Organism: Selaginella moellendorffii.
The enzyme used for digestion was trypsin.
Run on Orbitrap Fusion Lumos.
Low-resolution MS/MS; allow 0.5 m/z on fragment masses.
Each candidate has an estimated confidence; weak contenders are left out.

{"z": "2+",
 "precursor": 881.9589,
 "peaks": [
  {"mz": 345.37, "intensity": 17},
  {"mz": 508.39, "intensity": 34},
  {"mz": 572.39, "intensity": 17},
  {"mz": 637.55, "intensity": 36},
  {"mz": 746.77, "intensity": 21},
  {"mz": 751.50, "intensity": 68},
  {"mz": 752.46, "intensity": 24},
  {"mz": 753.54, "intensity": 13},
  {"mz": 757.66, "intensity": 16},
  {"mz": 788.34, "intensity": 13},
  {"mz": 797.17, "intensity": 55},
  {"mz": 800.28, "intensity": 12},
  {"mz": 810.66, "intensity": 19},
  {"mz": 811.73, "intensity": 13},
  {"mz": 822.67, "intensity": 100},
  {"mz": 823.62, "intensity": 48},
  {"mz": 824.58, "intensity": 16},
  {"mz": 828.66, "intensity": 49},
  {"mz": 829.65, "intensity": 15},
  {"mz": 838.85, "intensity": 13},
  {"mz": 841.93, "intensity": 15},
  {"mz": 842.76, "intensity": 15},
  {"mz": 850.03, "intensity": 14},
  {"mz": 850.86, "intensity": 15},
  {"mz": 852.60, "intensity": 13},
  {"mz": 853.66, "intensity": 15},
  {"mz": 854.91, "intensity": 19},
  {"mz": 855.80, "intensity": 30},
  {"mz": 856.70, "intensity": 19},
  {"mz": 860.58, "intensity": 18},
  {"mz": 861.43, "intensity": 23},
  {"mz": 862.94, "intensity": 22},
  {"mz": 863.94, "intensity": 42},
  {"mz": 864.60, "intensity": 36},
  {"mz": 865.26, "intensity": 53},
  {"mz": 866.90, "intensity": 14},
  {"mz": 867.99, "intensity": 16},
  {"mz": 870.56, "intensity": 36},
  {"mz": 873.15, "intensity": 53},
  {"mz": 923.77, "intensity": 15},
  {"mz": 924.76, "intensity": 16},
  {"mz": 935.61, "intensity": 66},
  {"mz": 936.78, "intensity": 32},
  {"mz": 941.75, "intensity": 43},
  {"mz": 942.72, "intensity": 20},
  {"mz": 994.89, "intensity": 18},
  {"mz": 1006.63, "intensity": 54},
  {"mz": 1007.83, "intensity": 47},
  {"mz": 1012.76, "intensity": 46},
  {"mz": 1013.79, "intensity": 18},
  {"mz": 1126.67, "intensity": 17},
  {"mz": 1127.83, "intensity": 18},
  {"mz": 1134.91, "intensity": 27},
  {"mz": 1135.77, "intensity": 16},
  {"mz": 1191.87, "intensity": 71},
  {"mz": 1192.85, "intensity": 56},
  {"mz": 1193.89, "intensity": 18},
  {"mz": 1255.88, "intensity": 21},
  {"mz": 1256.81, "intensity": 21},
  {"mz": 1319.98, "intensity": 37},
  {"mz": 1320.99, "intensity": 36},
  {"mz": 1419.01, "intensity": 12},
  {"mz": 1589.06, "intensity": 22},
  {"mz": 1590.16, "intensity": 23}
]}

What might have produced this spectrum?
AVTTAQGQALANEYGIR
Match confidence: very high

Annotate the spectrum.
345.37 y3 +GIR; 508.39 y4 +Y; 637.55 y5 +E; 751.50 y6 +N; 822.67 y7 +A; 935.61 y8 +L; 1006.63 y9 +A; 1134.91 y10 +Q; 1191.87 y11 +G; 1319.98 y12 +Q; 746.77 y14++ +TA; 797.17 y15++ +T; 572.39 b6; 757.66 b8 +GQ; 828.66 b9 +A; 941.75 b10 +L; 1012.76 b11 +A; 1126.67 b12 +N; 1255.88 b13 +E; 1419.01 b14 +Y; 1589.06 b16 +GI; 810.66 b9-H2O; 923.77 b10-H2O; 924.76 b10-NH3; 994.89 b11-H2O; 873.15 parent-H2O++; 752.46 y6 isotope; 823.62 y7 isotope; 829.65 b9 isotope; 936.78 y8 isotope; 942.72 b10 isotope; 1013.79 b11 isotope; 1135.77 y10 isotope; 1192.85 y11 isotope; 1256.81 b13 isotope; 1320.99 y12 isotope; 1590.16 b16 isotope